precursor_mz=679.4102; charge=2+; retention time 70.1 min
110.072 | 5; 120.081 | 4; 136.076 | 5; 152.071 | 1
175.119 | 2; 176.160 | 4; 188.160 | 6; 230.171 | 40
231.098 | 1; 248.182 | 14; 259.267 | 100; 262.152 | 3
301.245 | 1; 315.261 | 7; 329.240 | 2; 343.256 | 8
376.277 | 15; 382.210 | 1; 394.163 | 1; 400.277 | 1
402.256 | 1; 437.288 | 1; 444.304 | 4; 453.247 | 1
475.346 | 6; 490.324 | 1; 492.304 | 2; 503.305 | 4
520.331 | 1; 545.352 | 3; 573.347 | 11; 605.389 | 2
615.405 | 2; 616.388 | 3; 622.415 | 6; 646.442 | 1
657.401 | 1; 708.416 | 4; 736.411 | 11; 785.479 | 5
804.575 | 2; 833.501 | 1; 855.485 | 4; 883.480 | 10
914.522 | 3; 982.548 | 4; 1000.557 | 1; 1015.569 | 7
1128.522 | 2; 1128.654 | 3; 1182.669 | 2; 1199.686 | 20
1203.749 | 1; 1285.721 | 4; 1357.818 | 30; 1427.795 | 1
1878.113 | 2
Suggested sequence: [TMT6plex]-LTEYFVK[TMT6plex]
Conf.: 99%
Alternative assignments: none close
Theoretical neutral mass: 1356.8059 Da; Precursor mass error: -0.0 ppm; Share of listed intensity explained: 48%; Cleavages seen: 6 of 6; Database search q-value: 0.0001; From protein: Penicillin-binding protein 1A/1B (ponA, P39793); Measured neutral mass: 1356.806 Da; Order taken from the database: none
Fragment assignments: 376.277 [y1]; 475.346 [y2]; 622.415 [y3]; 785.479 [y4]; 914.522 [y5]; 1015.569 [y6]; 343.256 [b1]; 444.304 [b2]; 573.347 [b3]; 736.411 [b4]; 883.480 [b5]; 982.548 [b6]; 605.389 [y3-NH3]; 315.261 [a1]; 545.352 [a3]; 708.416 [a4]; 855.485 [a5]; 1357.818 [p]; 394.163 [internal TEY]; 120.081 [Imm-F]; 136.076 [Imm-Y]; 230.171 [intact tag]

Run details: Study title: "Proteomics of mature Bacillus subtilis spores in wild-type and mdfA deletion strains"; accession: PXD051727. The sample derives from Bacillus subtilis PY79. Experimental condition: strain: PY79; material: mature spores; extract: high pH reversed-phase peptide fraction; fraction: 6. The protease used was trypsin. The experiment used Orbitrap Fusion as its mass spectrometer.